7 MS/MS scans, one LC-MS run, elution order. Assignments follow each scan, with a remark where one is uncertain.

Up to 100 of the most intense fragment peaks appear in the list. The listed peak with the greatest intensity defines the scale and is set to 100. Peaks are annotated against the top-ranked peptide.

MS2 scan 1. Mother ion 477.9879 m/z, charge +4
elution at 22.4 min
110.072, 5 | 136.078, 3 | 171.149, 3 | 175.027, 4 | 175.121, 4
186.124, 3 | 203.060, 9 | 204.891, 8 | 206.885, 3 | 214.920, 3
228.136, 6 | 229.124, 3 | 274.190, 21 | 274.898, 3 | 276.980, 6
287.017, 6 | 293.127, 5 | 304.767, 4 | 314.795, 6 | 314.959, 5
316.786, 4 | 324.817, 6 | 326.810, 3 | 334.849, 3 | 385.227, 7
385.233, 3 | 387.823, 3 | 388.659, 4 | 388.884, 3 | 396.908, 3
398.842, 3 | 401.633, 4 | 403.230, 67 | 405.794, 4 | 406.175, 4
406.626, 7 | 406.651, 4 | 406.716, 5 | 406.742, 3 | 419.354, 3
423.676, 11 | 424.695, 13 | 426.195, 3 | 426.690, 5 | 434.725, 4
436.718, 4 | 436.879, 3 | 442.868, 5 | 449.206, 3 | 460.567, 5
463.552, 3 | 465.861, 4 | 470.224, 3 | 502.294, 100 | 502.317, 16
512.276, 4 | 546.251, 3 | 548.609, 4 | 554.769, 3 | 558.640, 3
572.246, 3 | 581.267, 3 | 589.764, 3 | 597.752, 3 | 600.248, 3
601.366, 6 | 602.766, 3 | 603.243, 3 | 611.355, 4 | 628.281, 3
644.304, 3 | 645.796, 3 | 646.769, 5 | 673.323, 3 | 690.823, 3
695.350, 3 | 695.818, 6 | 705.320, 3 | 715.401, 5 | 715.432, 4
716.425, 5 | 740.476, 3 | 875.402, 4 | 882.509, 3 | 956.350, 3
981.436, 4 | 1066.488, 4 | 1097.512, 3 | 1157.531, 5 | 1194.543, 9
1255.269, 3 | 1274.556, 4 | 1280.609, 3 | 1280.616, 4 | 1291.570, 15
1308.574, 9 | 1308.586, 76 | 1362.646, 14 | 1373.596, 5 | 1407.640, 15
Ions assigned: immonium H = 110.072; immonium Y = 136.078; y1 = 175.121; KG internal = 186.124; y2 = 274.190; y3 = 403.230; YQN internal = 406.175; y4 = 502.294; y5 = 601.366; b11-H2O^2 = 645.796; b12-NH3^2 = 695.818; y6 = 715.401; b9 = 1066.488; b10 = 1194.543; b11-NH3 = 1291.570; b11 = 1308.586; b12 = 1407.640
Leading candidate: NSHQNKGHYQNVVEVR - fairly confident, 90%

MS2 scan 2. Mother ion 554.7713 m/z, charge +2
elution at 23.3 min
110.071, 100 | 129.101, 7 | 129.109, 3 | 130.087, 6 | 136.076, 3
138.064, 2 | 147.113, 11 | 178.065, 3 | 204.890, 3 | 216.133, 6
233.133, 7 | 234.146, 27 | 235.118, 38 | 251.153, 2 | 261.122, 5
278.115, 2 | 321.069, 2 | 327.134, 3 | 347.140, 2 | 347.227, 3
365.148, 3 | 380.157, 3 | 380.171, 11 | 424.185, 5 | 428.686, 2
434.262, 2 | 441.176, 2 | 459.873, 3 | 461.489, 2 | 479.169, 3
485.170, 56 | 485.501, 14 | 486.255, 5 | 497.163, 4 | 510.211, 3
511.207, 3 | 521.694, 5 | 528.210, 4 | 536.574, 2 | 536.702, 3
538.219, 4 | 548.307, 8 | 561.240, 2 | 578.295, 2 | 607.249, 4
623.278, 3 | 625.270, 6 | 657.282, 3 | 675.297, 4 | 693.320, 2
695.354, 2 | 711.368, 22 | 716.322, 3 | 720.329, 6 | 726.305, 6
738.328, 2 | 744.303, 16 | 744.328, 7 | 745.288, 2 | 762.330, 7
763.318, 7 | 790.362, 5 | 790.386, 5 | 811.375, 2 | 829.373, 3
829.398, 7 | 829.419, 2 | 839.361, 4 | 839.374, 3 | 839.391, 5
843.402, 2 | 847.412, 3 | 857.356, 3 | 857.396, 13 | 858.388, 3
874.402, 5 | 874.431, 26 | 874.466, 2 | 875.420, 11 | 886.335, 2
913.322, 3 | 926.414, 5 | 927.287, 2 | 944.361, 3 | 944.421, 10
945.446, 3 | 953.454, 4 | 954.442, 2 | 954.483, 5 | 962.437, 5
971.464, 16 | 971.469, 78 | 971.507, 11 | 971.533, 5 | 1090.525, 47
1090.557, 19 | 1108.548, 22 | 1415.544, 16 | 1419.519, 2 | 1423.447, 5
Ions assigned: immonium H = 110.071; y1-H2O = 129.101; y1-NH3 = 130.087; immonium Y = 136.076; y1 = 147.113; y2-H2O = 216.133; y2 = 234.146; b2 = 235.118; PY internal = 261.122; YN internal = 278.115; YY internal = 327.134; y3 = 347.227; YNS internal = 365.148; b3-H2O = 380.171; PYY internal = 424.185; y4 = 434.262; YYN internal = 441.176; y8^2 = 486.255; YYNS internal = 528.210; y5 = 548.307; b4 = 561.240; b5-H2O = 657.282; b5 = 675.297; y6 = 711.368; b6-H2O = 744.303; b6-NH3 = 745.288; b6 = 762.330; a7 = 847.412; b7-H2O = 857.396; b7-NH3 = 858.388; y7 = 874.431; b7 = 875.420; b8-H2O = 944.421; y8-NH3 = 954.442; b8 = 962.437; y8 = 971.469; p = 1108.548
Leading candidate: HPYYNSISK - confident, 99%

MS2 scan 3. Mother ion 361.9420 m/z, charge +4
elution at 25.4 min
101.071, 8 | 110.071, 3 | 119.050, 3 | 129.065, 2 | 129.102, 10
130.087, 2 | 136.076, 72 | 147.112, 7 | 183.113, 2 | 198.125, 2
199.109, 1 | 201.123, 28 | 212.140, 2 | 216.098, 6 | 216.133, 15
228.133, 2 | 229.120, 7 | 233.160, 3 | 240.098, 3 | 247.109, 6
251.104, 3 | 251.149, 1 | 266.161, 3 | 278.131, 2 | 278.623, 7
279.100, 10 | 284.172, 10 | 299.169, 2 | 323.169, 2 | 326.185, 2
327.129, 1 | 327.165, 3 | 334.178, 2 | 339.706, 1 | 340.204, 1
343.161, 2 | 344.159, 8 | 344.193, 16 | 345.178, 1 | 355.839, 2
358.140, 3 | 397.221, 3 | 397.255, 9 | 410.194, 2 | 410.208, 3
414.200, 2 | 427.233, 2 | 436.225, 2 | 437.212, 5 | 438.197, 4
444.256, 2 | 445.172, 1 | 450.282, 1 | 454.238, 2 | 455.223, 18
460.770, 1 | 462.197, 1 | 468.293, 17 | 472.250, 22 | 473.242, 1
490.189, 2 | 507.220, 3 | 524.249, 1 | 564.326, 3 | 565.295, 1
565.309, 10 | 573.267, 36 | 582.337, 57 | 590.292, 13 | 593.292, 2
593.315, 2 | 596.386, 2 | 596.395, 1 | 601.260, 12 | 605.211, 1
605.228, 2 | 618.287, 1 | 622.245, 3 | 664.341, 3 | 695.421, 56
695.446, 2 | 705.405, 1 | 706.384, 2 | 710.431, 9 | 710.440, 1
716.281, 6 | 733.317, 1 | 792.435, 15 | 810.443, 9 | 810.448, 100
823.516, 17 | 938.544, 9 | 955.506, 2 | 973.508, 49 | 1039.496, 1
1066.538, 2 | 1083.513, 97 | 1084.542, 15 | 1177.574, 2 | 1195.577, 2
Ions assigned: immonium Q = 101.071; immonium H = 110.071; y1-H2O = 129.102; y1-NH3 = 130.087; immonium Y = 136.076; y1 = 147.112; b2-H2O = 198.125; b2-NH3 = 199.109; DL-CO internal = 201.123; SQ internal = 216.098; b2 = 216.133; LN internal = 228.133; DL internal = 229.120; LH internal = 251.149; y2-H2O = 266.161; y2 = 284.172; LNA internal = 299.169; b3-H2O = 326.185; b3-NH3 = 327.165; DLN internal = 343.161; SQQ internal = 344.159; b3 = 344.193; y3 = 397.255; DLNA internal = 414.200; a4 = 444.256; y4-H2O = 450.282; b4-H2O = 454.238; b4-NH3 = 455.223; y4 = 468.293; b4 = 472.250; SQQY internal = 507.220; y5-NH3 = 565.309; y5 = 582.337; b5-NH3 = 618.287; y6 = 695.421; b6-NH3 = 733.317; y7-H2O = 792.435; y7 = 810.448; y8-H2O = 955.506; y8 = 973.508; y9-NH3 = 1084.542
Leading candidate: KSQQYDLNALHK - confident, 99%

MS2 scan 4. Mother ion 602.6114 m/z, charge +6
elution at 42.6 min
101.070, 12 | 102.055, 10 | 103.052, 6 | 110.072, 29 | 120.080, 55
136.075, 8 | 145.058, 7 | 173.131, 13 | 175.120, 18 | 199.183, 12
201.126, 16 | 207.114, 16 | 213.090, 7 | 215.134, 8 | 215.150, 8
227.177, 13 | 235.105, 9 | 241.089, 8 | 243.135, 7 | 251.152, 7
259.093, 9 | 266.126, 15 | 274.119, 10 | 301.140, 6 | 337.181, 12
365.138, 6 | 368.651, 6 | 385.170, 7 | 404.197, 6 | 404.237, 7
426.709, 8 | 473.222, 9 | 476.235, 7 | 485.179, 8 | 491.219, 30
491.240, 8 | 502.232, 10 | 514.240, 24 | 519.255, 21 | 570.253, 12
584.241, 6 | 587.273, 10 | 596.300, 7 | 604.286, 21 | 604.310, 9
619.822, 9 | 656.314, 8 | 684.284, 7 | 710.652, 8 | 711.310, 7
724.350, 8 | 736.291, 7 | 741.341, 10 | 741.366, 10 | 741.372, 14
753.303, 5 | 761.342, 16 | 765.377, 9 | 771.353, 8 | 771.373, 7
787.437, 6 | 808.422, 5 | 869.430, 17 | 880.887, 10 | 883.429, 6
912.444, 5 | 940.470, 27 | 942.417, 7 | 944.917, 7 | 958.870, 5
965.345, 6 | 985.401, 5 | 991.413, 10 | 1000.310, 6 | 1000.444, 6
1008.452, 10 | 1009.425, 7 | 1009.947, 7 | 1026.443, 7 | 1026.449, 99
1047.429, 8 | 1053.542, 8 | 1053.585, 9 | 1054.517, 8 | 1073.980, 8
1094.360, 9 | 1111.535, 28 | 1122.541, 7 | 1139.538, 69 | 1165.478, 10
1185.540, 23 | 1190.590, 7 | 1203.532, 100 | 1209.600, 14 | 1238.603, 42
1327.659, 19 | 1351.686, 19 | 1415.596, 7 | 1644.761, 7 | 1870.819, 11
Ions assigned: immonium Q = 101.070; immonium E = 102.055; immonium H = 110.072; LS-CO internal = 173.131; y1 = 175.120; II-CO internal = 199.183; LS internal = 201.126; II internal = 227.177; IE internal = 243.135; HL internal = 251.152; EE internal = 259.093; b2 = 266.126; b5^2 = 274.119; b3-H2O = 385.170; y3 = 404.197; y7-NH3^2 = 426.709; y4 = 491.219; y15^3 = 587.273; y5 = 604.310; b18^3 = 656.314; b6 = 684.284; y6-NH3 = 724.350; y6 = 741.366; y13^2 = 765.377; y7 = 869.430; y8 = 940.470; y16^2 = 944.917; y17-H2O^2 = 1000.444; b10-H2O = 1008.452; y17^2 = 1009.425; b10 = 1026.449; y9 = 1053.542; a11 = 1111.535; b11 = 1139.538; y10 = 1190.590; b12 = 1238.603; y11 = 1327.659; b13 = 1351.686; y14 = 1644.761; y16-H2O = 1870.819
Leading candidate: HQHGSHGGLDIVIIEEEDDSDHHLAQHLSNDR - confident, 99%

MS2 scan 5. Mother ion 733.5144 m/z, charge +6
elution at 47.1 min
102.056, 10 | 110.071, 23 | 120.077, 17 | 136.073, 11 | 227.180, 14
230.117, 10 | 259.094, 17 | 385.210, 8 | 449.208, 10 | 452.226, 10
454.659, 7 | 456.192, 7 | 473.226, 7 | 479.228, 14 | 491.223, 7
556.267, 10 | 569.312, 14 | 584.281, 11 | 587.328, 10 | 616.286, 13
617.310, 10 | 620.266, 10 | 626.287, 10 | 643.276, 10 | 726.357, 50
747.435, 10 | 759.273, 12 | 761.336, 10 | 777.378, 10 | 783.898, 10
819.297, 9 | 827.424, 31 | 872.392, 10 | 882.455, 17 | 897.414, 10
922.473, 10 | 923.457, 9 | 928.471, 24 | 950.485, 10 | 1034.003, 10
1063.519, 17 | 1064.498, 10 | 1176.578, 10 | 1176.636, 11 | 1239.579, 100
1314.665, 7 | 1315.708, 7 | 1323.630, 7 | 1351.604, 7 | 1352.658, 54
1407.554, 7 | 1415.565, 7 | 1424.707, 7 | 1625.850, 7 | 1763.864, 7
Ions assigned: y1-H2O = 102.056; immonium H = 110.071; EE internal = 259.094; b8^2 = 449.208; HLSN internal = 452.226; b14^2 = 726.357; b8 = 897.414; y16^2 = 950.485; y9 = 1063.519; y10 = 1176.578; b12 = 1239.579; y23-NH3^2 = 1351.604; b13 = 1352.658; y12-NH3 = 1424.707; y14 = 1625.850
Leading candidate: GRHQHGSHGGLDIVIIEEEDDSDHHLAQHLSNDRNPLFT - tentative, 60% / something unlisted - tentative, 40%

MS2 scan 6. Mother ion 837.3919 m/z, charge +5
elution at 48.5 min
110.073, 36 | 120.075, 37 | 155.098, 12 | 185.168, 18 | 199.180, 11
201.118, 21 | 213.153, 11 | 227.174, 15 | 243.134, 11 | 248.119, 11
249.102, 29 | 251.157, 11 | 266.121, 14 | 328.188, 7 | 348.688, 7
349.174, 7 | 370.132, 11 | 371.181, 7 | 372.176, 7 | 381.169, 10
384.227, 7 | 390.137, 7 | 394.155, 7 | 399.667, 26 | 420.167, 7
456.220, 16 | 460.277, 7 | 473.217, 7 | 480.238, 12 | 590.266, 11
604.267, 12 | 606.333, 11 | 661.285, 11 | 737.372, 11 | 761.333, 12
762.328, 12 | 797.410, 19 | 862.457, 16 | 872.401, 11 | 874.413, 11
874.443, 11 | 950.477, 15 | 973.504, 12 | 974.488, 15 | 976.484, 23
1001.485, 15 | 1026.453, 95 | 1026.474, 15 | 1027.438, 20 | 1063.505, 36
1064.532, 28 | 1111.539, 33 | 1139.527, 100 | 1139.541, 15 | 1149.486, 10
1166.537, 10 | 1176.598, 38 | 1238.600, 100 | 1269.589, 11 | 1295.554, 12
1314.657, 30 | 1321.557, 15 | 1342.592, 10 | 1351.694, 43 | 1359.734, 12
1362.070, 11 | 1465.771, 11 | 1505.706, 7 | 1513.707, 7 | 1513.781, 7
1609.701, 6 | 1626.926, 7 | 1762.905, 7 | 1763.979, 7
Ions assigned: immonium H = 110.073; II-CO internal = 199.180; II internal = 227.174; IE internal = 243.134; b2-H2O = 248.119; b2-NH3 = 249.102; b2 = 266.121; DIV internal = 328.188; IEE internal = 372.176; b8^2 = 399.667; b9^2 = 456.220; y8-NH3^2 = 480.238; b15^2 = 797.410; y7 = 862.457; y16^2 = 950.477; y8 = 976.484; b10 = 1026.453; y9 = 1063.505; a11 = 1111.539; b11 = 1139.541; y20^2 = 1166.537; y10 = 1176.598; b12 = 1238.600; b13 = 1351.694; y26-H2O^2 = 1513.707; y15 = 1762.905
Leading candidate: HQHGSHGGLDIVIIEEEDDSDHHLAQHLSNDRNPLFT - fairly confident, 90%

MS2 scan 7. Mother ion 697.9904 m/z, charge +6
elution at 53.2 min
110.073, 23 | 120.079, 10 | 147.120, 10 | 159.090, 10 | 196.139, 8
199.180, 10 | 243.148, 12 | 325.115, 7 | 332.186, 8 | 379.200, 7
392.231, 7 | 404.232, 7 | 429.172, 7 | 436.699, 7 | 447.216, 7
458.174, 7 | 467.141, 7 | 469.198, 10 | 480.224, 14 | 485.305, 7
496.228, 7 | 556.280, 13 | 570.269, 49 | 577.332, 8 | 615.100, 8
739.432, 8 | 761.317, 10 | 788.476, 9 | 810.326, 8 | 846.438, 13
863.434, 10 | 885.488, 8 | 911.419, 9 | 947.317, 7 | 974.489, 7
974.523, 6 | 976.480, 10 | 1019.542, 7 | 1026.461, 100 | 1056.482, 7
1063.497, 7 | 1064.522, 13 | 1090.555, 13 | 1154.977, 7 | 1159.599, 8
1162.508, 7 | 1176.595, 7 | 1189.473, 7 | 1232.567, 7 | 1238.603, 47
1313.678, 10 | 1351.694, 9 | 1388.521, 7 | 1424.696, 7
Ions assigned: immonium H = 110.073; immonium F = 120.079; b9-H2O^2 = 447.216; y8-NH3^2 = 480.224; b11^2 = 570.269; b9 = 911.419; y8 = 976.480; b10 = 1026.461; y9 = 1063.497; y10 = 1176.595; b12 = 1238.603; y11 = 1313.678; b13 = 1351.694; y12-NH3 = 1424.696
Leading candidate: HQHGSHGGLDIVIIEEEDDSDHHLAQHLSNDRNPLFT - fairly confident, 90%

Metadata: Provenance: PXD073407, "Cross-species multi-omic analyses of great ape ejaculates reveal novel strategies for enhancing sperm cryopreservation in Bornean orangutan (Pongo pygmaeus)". Species listed for the study: Pan troglodytes and Pongo pygmaeus. Sample details: material: seminal plasma. Digestion was done with trypsin. MS/MS acquired on Orbitrap Fusion.